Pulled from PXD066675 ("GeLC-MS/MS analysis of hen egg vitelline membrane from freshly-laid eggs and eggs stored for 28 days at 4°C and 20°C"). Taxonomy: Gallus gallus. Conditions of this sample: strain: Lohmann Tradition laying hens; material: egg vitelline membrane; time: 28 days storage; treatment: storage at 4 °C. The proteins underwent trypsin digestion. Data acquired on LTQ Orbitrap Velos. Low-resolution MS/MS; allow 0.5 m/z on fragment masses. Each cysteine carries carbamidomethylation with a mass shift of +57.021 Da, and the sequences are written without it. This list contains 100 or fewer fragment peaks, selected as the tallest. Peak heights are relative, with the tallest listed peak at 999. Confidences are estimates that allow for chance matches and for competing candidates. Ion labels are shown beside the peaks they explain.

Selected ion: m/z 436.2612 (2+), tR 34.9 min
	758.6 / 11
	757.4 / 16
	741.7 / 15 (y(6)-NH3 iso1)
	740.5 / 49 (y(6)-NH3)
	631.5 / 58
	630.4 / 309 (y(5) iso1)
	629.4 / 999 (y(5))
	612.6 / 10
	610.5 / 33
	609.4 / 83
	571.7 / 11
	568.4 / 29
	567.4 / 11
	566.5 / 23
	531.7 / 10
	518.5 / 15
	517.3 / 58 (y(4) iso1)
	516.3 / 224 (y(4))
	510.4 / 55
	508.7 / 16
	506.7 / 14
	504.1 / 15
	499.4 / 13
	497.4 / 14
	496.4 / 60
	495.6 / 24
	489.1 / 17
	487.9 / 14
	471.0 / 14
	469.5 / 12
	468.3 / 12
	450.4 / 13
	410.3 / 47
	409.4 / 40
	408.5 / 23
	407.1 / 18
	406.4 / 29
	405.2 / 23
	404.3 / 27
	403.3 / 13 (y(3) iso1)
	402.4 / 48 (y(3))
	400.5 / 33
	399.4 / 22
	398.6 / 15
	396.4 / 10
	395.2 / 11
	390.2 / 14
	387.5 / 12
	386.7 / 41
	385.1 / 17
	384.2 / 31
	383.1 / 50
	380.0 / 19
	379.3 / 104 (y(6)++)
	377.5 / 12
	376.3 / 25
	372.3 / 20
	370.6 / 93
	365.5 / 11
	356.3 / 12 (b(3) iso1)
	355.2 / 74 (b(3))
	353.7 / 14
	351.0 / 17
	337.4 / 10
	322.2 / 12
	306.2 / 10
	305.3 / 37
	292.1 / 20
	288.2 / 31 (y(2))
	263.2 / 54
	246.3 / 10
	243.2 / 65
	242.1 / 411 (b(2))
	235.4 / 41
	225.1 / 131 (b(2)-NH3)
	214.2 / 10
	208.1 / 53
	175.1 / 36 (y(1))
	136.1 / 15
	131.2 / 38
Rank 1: LQLNNLR selected as M+1 - fairly confident
Modifications: none
Molecular formula: C37H67N13O11
Residues whose order the peaks leave open: none